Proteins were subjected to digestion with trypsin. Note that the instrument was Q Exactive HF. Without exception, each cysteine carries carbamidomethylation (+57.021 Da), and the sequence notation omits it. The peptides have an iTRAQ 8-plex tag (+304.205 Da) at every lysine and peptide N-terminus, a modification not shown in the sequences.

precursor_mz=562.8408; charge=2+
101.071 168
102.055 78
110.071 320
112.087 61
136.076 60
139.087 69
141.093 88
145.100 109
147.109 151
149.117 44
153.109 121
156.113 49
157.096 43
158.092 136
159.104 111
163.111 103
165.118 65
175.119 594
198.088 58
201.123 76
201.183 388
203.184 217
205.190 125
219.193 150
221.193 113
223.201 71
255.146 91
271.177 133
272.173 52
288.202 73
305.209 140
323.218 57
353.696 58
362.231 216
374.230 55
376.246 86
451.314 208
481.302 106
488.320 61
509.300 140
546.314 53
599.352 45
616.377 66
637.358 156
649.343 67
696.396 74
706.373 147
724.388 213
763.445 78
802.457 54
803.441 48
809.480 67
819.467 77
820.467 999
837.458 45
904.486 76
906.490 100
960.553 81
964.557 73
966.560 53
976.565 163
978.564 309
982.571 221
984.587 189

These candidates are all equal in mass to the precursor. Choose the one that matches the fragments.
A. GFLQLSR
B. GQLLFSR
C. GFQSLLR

C - GFQSLLR. Series b and y, matched ions: 5 for A, 3 for B and 9 for C.

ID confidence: 99%
Identified fragments:
Imm-Q 101.071
Imm-R-NH3 112.087
y1-NH3 158.092
y1 175.119
y2-NH3 271.177
y2 288.202
b1 362.231
a2 481.302
y4 488.320
b2 509.300
y5-NH3 599.352
y5 616.377
b3 637.358
a4 696.396
b4-H2O 706.373
b4 724.388
y6 763.445
b5-H2O 819.467